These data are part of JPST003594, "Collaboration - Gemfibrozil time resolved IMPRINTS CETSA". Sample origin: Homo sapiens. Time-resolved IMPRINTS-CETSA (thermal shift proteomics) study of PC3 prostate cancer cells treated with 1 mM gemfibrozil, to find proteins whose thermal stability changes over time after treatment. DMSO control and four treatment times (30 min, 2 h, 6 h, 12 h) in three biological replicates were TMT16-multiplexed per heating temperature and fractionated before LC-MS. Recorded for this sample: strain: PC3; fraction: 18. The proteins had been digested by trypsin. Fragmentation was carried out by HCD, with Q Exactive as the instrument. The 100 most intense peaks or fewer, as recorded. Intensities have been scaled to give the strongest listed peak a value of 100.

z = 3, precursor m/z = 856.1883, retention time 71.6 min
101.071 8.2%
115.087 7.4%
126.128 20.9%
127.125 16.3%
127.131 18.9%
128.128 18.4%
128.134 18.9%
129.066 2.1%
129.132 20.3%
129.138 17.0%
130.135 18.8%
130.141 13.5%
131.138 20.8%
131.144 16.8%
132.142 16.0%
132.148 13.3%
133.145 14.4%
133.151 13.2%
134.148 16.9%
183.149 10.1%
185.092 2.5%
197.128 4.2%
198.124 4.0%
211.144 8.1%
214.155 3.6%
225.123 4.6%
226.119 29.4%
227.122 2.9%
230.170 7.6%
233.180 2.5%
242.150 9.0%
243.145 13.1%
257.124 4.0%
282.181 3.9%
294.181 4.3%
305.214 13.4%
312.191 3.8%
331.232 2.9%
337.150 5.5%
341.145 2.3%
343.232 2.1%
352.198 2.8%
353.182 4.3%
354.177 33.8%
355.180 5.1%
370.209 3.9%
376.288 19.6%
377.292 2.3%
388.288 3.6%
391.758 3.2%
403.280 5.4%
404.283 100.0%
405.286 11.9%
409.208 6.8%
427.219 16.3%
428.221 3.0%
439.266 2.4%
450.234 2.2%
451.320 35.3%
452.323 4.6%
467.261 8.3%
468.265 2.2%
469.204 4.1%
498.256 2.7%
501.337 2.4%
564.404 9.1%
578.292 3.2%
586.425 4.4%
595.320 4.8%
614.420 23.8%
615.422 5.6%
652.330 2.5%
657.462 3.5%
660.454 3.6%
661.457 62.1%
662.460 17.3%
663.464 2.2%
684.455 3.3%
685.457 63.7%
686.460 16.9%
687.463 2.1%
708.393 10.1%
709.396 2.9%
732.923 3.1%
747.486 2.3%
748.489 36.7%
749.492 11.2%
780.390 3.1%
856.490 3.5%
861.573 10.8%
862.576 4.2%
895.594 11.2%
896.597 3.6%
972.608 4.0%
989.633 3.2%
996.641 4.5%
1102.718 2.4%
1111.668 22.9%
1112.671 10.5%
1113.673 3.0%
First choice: (+304.21)-VPLAPITDPQQLQLSPLK(+304.21)
Est. probability: 0.99
Calculated monoisotopic mass: 2565.5391 Da
Protein: Ribonucleoside-diphosphate reductase subunit M2 (RRM2, P31350)
Ions assigned: y1 451.320, y2 564.404, y3 661.457, y3 2+ 331.232, y4 748.489, y5 861.573, y6 989.633, y7 1102.718, b1 404.283, b2 501.337, b3 614.420, b4 685.457, b6 895.594, b7 996.641, b8 1111.668, y6-NH3 972.608, a1 376.288, a3 586.425, a4 657.462, int. PL-CO 183.149, int. SP 185.092, int. PQ-CO 198.124, int. PL 211.144, int. QL-CO 214.155, int. PQ 226.119, int. QL 242.150, int. QQ 257.124, int. PLA 282.181, int. PIT-H2O 294.181, int. PIT 312.191, int. DPQ 341.145, int. PQQ 354.177, int. QQL 370.209, int. PITD 427.219, int. PQQL 467.261, int. DPQQ 469.204, int. PQQLQ 595.320, int. PITDPQ 652.330, immonium Q 101.071, whole tag 305.214, reporter ion 126.128, reporter ion 127.125, reporter ion 127.131, reporter ion 128.128, reporter ion 128.134, reporter ion 129.132, reporter ion 129.138, reporter ion 130.135, reporter ion 130.141, reporter ion 131.138, reporter ion 131.144, reporter ion 132.142, reporter ion 132.148, reporter ion 133.145, reporter ion 133.151, reporter ion 134.148, int. PQ isotope 227.122, int. PQQ isotope 355.180, a1 isotope 377.292, b1 isotope 405.286, int. PITD isotope 428.221, y1 isotope 452.323, int. PQQL isotope 468.265, b3 isotope 615.422, y3 isotope 662.460, y3 2nd isotope 663.464, b4 isotope 686.460, b4 2nd isotope 687.463, y4 isotope 749.492, y5 isotope 862.576, b6 isotope 896.597, b8 isotope 1112.671, b8 2nd isotope 1113.673